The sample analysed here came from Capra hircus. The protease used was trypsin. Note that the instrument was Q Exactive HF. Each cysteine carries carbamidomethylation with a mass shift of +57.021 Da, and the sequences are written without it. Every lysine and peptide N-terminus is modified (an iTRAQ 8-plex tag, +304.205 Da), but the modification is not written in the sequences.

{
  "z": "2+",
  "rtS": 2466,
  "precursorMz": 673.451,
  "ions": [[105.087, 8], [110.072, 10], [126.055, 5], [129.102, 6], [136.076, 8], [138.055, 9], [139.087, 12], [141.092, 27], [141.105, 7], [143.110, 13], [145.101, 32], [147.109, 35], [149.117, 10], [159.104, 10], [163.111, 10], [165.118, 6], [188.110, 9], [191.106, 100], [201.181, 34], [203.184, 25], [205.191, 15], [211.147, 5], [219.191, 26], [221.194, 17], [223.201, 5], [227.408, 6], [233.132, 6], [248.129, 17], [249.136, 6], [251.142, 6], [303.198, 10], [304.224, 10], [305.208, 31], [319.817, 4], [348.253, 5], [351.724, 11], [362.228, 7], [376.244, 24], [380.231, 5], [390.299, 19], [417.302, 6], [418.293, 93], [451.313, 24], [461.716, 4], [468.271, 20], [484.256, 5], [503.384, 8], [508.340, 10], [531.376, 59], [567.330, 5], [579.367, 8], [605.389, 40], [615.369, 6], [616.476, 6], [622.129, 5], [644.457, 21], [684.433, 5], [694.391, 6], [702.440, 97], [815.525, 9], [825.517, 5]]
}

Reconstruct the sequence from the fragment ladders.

The neutral mass calculated from the precursor m/z 673.451 and charge 2+ is 1344.887 Da.

y ladder as read from the C-terminus, with water plus a proton (19.018) as the base:
y1 451.313: +432.295 = K(+304.21)
y2 508.340: +57.027 = G
y3 605.389: +97.049 = P
y4 702.440: +97.051 = P
y5 815.525: +113.085 = L/I
How far from the last y ion to MH+? 530.37 = perhaps L/I + L/I, after taking off the terminal +304.21

b series from the N-terminal end, starting value H+ (1.007):
b1 418.293: +417.286 = L/I with the terminal +304.21
b2 531.376: +113.083 = L/I
b3 644.457: +113.081 = L/I

Calculated mass 1344.895 Da; matched peptide IILPPGK. Note that the steps do not separate L from I.

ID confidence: 0.90
Could also be: ILIPPGK: 0.10
Annotation (first sequence): 702.440 y4, 418.293 b1, 531.376 b2, 605.389 y3, 305.208 whole tag, 451.313 y1, 644.457 b3, 390.299 a1, 351.724 y4^2+, 508.340 y2, 815.525 y5, 503.384 a2, 684.433 y4-H2O